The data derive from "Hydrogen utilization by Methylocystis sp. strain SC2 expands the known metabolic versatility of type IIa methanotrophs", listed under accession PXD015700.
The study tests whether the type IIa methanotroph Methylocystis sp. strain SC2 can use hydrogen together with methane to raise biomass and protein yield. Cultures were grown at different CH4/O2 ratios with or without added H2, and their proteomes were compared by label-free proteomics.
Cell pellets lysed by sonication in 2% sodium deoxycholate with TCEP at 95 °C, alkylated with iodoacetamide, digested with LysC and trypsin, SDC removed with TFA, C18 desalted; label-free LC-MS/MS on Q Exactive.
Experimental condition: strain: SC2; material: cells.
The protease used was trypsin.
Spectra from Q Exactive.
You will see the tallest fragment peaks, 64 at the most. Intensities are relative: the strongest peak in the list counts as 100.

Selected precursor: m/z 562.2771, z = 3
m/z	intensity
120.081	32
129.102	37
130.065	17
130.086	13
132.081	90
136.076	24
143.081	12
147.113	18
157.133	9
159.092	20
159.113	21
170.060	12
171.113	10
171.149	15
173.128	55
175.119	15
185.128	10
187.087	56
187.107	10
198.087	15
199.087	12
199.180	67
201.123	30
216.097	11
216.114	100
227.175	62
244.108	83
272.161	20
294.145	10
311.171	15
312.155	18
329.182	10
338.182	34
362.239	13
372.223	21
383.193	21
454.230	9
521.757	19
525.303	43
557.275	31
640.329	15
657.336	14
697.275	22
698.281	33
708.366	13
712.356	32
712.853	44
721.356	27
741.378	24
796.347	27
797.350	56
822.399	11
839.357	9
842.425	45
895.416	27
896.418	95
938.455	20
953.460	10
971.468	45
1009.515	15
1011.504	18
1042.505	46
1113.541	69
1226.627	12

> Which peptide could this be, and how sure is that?
GWQSIAAETTDYSKK
Probability: 99%
Alternatives: n/a

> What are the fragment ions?
216.114	a2
244.108	b2
1113.541	y10
173.128	internal SI-CO
1042.505	y9
842.425	y7
971.468	y8
712.853	y13-NH3++
525.303	y4
129.102	y1-H2O
712.356	y13-H2O++
557.275	y10++
201.123	internal SI
721.356	y13++
136.076	immonium Y
741.378	y6
272.161	internal SIA
159.092	immonium W
521.757	y9++
312.155	y5-NH3++
147.113	y1
311.171	internal QSI-H2O
198.087	internal QS-H2O
640.329	y5
657.336	y12++
130.086	y1-NH3
362.239	y3
143.081	internal AA
1226.627	y11
216.097	internal QS
953.460	y8-H2O
185.128	internal IA
329.182	internal QSI
157.133	internal IA-CO